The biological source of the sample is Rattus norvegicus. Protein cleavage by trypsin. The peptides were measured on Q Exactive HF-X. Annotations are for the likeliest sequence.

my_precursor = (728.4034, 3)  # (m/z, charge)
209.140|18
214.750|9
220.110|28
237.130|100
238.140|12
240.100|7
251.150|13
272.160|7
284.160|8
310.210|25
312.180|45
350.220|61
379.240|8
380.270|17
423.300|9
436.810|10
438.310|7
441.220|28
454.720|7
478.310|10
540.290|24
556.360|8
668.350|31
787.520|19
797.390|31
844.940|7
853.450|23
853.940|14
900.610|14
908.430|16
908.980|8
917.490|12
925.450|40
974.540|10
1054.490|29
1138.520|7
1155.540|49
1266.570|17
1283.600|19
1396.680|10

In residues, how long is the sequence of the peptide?
It has 18 residues.

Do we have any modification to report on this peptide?
No, nothing to report.

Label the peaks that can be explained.
312.180 -> y2, 441.220 -> y3, 540.290 -> y4, 668.350 -> y5, 797.390 -> y6, 925.450 -> y7, 1054.490 -> y8, 1155.540 -> y9, 1283.600 -> y10, 1396.680 -> y11, 853.450 -> y14 2+, 917.490 -> y15 2+, 350.220 -> b3, 478.310 -> b4, 787.520 -> b7, 900.610 -> b8, 908.430 -> y7-NH3, 454.720 -> y7-NH3 2+, 1138.520 -> y9-NH3, 1266.570 -> y10-NH3, 844.940 -> y14-NH3 2+, 908.980 -> y15-NH3 2+, 556.360 -> b10-H2O 2+, 209.140 -> a2, 251.150 -> internal-HL, 423.300 -> internal-PVLL, 438.310 -> internal-LKPV

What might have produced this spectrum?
{"VHLKPVLLQTEQEQVEHR": "99%"}